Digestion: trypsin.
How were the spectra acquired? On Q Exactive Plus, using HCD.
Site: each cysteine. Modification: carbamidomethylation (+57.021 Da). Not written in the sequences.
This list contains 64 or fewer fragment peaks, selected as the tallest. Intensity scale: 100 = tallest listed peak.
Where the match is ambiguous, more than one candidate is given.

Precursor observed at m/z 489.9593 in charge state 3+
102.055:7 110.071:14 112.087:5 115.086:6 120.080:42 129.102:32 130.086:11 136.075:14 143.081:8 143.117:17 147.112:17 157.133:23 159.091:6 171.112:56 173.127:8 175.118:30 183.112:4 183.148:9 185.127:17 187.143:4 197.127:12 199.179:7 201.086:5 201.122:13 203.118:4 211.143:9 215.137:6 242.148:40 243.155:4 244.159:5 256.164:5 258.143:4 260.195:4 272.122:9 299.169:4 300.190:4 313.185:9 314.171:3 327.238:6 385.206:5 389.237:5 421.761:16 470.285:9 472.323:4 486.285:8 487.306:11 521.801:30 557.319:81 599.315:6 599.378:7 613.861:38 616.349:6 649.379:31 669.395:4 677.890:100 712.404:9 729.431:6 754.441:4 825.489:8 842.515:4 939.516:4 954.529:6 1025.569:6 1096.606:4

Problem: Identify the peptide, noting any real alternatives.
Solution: LGALAAELLEGVRR (prob. 0.99)

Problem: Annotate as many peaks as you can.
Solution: 677.890 [y13^2] | 557.319 [y10^2] | 171.112 [b2] | 242.148 [b3] | 613.861 [y11^2] | 649.379 [y12^2] | 175.118 [y1] | 521.801 [y9^2] | 157.133 [int. AL-CO] | 143.117 [a2] | 185.127 [int. AL] | 421.761 [y7^2] | 487.306 [y4] | 712.404 [y6-NH3] | 470.285 [y4-NH3] | 272.122 [int. AAE] | 313.185 [int. GALA] | 486.285 [y8^2] | 143.081 [int. AA] | 825.489 [y7-NH3] | 102.055 [Imm-E] | 115.086 [int. AA-CO] | 954.529 [y8-NH3] | 729.431 [y6] | 616.349 [y5] | 1025.569 [y9-NH3] | 112.087 [Imm-R-NH3] | 201.086 [int. AE] | 244.159 [y4^2] | 256.164 [int. ALA] | 385.206 [int. LAAE] | 842.515 [y7] | 1096.606 [y10-NH3] | 243.155 [b3 13C] | 314.171 [int. AEL]